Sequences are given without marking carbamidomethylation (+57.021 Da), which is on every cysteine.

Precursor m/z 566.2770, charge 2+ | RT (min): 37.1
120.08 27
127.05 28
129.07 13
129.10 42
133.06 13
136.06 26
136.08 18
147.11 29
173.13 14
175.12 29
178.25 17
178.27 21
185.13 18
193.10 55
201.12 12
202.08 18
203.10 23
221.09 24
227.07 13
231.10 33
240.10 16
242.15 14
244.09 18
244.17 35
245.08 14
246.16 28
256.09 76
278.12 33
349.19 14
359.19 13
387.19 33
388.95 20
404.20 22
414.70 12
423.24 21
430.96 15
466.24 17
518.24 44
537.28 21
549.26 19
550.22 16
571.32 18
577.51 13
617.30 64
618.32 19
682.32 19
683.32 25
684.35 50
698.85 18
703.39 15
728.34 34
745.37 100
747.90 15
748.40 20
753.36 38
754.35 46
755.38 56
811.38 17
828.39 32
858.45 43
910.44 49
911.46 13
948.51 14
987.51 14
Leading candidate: (carb)-TEIQVNCPK
Posterior probability: 0.90
Molecular formula: C46H78N14O17S; Calculated mass: 1130.5390 Da; Precursor error: +0.4 ppm; Backbone bonds with an ion: 7 of 8; Precursor neutral mass: 1130.539 Da; Order not shown by the fragments: T1-E2
Peak identities:
129.10: y1-18
147.11: y1
244.17: y2
256.09: b2-18
359.19: a3
387.19: b3
404.20: y3
518.24: y4
617.30: y5
745.37: y6
858.45: y7

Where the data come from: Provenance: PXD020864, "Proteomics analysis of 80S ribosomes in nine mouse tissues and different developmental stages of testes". The specimen is from Mus musculus. The sample: material: kidney; time: adult; extract: 80S ribosome (monosome) proteins. The proteins had been digested by trypsin. Spectra were recorded on Orbitrap Fusion Lumos using HCD fragmentation.